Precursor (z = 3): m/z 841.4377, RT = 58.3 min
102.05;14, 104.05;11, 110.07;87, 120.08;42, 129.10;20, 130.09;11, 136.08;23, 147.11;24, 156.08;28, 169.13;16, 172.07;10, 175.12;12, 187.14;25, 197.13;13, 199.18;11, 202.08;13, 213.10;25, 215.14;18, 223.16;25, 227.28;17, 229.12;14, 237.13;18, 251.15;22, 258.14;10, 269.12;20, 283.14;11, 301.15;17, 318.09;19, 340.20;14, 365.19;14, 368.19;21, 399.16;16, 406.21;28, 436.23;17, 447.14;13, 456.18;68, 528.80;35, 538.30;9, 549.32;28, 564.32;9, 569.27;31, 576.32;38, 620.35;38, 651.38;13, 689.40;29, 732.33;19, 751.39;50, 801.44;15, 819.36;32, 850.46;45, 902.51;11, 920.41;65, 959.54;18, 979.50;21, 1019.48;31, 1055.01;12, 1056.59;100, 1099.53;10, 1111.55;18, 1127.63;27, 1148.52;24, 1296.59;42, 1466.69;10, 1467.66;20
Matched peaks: E immonium at 102.05; M immonium at 104.05; H immonium at 110.07; y1-18 at 129.10; y1-17 at 130.09; y1 at 147.11; int. GN at 172.07; int. VE at 229.12; b2 at 237.13; y2-17 at 258.14; int. PGN at 269.12; int. SDD at 318.09; b3 at 365.19; int. PGNV at 368.19; y3 at 406.21; b4 at 436.23; int. ESDD at 447.14; y10^2 at 528.80; int. PGNVLG at 538.30; b5 at 549.32; y11^2 at 564.32; y5 at 576.32; b6 at 620.35; y6 at 689.40; b7 at 751.39; b8 at 850.46; y8 at 902.51; y9 at 959.54; b9 at 979.50; y10 at 1056.59; y11 at 1127.63; b12 at 1296.59; b14 at 1466.69
Candidate: VHQAIAMVESDDVAPGNVLGIMQK (confidence 0.90)
Calculated mass: 2521.2669 Da
Matched intensity: 55%
Neutral mass: 2521.291 Da
Residues whose order the peaks leave open: V1-H2, S10-D12, N17-V18, G20-I21, M22-Q23

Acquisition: Proteins were proteolysed with trypsin. MS2 fragmentation method: HCD.